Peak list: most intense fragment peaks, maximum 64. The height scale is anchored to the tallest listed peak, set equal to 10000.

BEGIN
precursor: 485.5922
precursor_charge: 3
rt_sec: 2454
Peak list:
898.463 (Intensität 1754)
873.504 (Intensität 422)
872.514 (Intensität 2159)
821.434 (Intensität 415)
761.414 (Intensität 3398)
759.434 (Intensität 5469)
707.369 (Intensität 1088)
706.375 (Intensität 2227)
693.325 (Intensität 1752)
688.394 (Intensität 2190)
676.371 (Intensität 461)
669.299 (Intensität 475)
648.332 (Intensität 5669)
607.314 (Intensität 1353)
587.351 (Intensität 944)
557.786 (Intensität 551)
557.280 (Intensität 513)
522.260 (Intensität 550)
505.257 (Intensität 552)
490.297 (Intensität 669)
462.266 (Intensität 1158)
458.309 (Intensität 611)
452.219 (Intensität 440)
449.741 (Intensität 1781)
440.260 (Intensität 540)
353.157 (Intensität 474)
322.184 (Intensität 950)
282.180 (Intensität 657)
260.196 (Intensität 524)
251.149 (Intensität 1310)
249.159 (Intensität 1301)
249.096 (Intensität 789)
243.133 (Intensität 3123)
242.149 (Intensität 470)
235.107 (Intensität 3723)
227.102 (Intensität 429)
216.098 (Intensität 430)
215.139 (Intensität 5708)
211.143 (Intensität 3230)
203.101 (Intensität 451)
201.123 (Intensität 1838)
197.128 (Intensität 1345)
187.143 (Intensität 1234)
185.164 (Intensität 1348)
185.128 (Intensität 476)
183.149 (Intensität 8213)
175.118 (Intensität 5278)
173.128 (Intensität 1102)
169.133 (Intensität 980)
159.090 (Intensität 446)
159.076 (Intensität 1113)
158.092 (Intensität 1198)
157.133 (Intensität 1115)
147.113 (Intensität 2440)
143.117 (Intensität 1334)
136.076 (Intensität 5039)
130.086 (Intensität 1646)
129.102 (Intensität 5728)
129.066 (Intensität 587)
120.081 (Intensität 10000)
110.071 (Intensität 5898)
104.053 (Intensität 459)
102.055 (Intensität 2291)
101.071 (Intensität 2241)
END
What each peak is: 175.118 y_1, 462.266 y_4, 648.332 y_6, 761.414 y_7, 898.463 y_8, 449.741 y_8++, 557.280 y_10++, 243.133 b_2, 158.092 y_1-NH3, 505.257 y_9-NH3++, 215.139 a_2, 353.157 SQH internal, 101.071 imm Q, 102.055 imm E, 110.071 imm H, 557.786 y_10++ 13C
Candidate sequences: {"LEVSQHLGESTVR": "high, 99%"}
Modifications: none | Elemental formula: C61H103N19O22 | Theoretical neutral mass: 1453.7525 Da | Precursor mass error: +1.6 ppm | Cleavages seen: 7 of 12 | Neutral mass: 1453.755 Da | Peptide ends: one end was not made by the enzyme | Order not shown by the fragments: L1-E2, S4-Q5, G8-E9, S10-V12

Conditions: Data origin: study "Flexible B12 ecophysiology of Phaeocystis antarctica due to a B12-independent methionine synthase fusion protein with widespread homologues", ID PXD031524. Organism(s): Phaeocystis antarctica. Protease used: trypsin. Measured on Q Exactive.